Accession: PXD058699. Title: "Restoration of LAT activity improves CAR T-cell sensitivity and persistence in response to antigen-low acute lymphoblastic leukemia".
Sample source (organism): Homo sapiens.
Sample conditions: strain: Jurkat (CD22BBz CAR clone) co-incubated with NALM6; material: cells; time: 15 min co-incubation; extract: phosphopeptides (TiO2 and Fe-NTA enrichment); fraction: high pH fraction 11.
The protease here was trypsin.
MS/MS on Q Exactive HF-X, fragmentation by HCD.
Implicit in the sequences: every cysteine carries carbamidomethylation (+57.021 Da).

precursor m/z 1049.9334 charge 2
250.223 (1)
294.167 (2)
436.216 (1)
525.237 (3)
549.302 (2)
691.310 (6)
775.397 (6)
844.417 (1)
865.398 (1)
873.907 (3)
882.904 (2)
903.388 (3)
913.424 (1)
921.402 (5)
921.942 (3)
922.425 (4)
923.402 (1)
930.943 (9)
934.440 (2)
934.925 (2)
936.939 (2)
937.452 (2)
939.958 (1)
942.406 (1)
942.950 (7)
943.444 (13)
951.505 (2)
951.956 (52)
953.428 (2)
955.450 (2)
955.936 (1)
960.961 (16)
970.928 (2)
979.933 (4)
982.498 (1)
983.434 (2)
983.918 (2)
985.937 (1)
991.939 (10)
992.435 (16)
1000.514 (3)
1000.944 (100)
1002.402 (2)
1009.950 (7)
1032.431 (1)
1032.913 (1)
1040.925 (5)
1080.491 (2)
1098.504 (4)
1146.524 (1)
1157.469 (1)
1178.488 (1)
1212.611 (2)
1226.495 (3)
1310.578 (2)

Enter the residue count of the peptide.
Peptide length = 17 residues.

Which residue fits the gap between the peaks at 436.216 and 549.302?
The gap amounts to 113.086; the matching residue is leucine or isoleucine (L/I) at residue mass 113.084.

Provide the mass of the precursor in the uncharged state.
2097.852 Da, from (m/z − 1.00728) × 2.

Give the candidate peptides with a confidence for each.
RHCAPS[Phospho]PDRS[Phospho]PELSSSR
Certainty: 0.99

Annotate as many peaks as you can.
1000.944 = parent-H3PO4++ | 691.310 = b6-H3PO4+ | 775.397 = y7+ | 1040.925 = parent-H2O++ | 1098.504 = y9+ | 903.388 = b8-H3PO4+ | 525.237 = b4+ | 1000.514 = y9-H3PO4+ | 1226.495 = b10-H3PO4+ | 1310.578 = y11+ | 1080.491 = y9-H2O+ | 294.167 = b2+ | 549.302 = y5+ | 1212.611 = y11-H3PO4+ | 844.417 = y8-H3PO4+ | 942.406 = y8+ | 1157.469 = b9+ | 436.216 = y4+